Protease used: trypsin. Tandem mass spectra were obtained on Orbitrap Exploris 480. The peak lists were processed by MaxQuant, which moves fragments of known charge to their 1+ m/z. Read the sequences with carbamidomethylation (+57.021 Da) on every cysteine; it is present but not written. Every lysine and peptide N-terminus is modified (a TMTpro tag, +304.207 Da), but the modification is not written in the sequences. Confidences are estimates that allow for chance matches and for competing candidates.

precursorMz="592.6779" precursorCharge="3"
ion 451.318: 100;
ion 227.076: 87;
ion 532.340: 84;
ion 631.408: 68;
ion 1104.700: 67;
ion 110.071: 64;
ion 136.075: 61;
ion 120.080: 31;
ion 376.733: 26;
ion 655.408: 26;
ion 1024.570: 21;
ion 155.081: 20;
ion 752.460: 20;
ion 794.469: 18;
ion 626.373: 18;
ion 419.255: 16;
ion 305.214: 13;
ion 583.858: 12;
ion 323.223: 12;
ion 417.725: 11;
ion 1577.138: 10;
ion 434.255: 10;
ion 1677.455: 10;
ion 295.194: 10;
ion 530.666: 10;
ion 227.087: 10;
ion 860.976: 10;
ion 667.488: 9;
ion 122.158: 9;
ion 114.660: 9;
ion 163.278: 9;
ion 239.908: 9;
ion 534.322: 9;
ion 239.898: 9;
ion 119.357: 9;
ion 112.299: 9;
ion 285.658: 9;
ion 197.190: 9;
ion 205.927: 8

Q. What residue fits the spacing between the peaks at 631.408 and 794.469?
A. Between the peaks lies a gap of 163.061, matching tyrosine (Y), for which the residue mass is 163.063.

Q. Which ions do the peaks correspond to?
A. 451.32 = y1 +K, 655.41 = y3 +GF, 752.46 = y4 +P, 376.73 = y4++, 419.26 = b1 +N, 532.34 = b2 +L, 631.41 = b3 +V, 794.47 = b4 +Y, 155.08 = internal-PG, 120.08 = Imm-F, 136.08 = Imm-Y, 305.21 = whole tag

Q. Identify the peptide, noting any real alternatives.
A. NLVYETPGFK
Certainty: very strong